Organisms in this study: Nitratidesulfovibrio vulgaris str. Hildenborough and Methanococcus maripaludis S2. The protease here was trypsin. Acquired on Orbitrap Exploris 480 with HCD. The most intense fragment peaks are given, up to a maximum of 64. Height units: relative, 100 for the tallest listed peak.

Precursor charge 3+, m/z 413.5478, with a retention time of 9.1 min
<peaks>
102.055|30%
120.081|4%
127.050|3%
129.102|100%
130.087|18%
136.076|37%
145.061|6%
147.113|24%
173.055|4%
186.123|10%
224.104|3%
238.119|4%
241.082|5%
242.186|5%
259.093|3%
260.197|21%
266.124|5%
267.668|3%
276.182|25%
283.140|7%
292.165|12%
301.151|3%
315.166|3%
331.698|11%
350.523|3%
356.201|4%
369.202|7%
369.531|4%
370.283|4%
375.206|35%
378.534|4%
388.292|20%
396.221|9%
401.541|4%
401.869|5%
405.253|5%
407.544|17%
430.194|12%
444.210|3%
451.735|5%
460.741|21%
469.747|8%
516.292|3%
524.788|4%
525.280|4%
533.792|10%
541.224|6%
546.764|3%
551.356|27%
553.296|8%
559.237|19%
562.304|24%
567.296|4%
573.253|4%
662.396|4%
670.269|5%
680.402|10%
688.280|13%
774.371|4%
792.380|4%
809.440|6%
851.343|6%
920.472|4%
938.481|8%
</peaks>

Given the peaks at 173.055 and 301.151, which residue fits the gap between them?
They sit 128.096 apart, and that matches lysine (K) (residue mass 128.095).

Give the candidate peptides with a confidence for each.
DGKEEEYKIK
Reliability: 99%

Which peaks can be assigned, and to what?
y1 (147.11), y2 (260.20), y3 (388.29), y4 (551.36), y4(2+) (276.18), y5 (680.40), y6 (809.44), y7 (938.48), y7(2+) (469.75), y8(2+) (533.79), y9(2+) (562.30), y9(3+) (375.21), b2 (173.06), b3 (301.15), b4 (430.19), b5 (559.24), b6 (688.28), b7 (851.34), b9(2+) (546.76), y1-H2O (129.10), y1-NH3 (130.09), y2-H2O (242.19), y3-H2O (370.28), y4-NH3(2+) (267.67), y5-H2O(2+) (331.70), y6-H2O(2+) (396.22), y7-H2O (920.47), y7-H2O(2+) (460.74), y8-H2O(2+) (524.79), y8-NH3(2+) (525.28), y9-H2O(2+) (553.30), b3-H2O (283.14), b5-H2O (541.22), b6-H2O (670.27), a2 (145.06), prec-H2O(3+) (407.54), internal-GK (186.12), internal-EE-H2O (241.08), internal-EE (259.09), internal-YK (292.17), internal-GKE (315.17), internal-YKI (405.25), internal-GKEE (444.21), imm E (102.06), imm Y (136.08)